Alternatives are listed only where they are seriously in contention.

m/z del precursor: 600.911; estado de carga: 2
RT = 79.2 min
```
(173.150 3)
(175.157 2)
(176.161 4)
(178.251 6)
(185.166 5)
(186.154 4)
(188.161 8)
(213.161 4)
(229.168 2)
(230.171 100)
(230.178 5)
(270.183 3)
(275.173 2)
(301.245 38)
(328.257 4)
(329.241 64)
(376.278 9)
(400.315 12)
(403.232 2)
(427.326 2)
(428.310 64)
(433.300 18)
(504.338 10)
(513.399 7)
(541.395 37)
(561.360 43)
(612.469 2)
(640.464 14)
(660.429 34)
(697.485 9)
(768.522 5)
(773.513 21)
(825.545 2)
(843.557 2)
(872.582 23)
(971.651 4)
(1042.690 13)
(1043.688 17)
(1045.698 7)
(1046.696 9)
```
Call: (tmt)-VVIVGAGK(tmt) - confident
Calculated mass: 1199.8007 Da | Share of listed intensity explained: 85% | Backbone bonds with an ion: 7 of 7 | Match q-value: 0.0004 | Source protein: Trk system potassium uptake protein TrkA (Dhaf_2907, B8FYK7) | Protein positions: 3-10 | Neutral mass: 1199.807 Da | Residues the ladder does not order: none
Ion assignments: 185.17 -> internal VI-CO, 213.16 -> internal VI, 230.17 -> whole tag, 270.18 -> internal IVG, 301.25 -> a1, 329.24 -> b1, 376.28 -> y1, 400.32 -> a2, 428.31 -> b2, 433.30 -> y2, 504.34 -> y3, 513.40 -> a3, 541.40 -> b3, 561.36 -> y4, 612.47 -> a4, 640.46 -> b4, 660.43 -> y5, 697.49 -> b5, 768.52 -> b6, 773.51 -> y6, 825.55 -> b7, 872.58 -> y7

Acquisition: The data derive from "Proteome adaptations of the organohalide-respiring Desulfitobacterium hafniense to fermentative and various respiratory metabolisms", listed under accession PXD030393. The sample comes from Desulfitobacterium hafniense DCB-2. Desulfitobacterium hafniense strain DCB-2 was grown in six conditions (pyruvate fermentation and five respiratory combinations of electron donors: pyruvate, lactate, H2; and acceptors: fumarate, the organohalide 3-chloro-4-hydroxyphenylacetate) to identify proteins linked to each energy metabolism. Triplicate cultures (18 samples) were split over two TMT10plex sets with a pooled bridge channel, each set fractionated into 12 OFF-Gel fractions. Experimental condition: strain: DCB-2; material: cells; extract: OFF-Gel peptide fraction; fraction: 12. Peptides were generated by digestion with trypsin. Fragmentation by HCD; spectra measured on Orbitrap Fusion Lumos.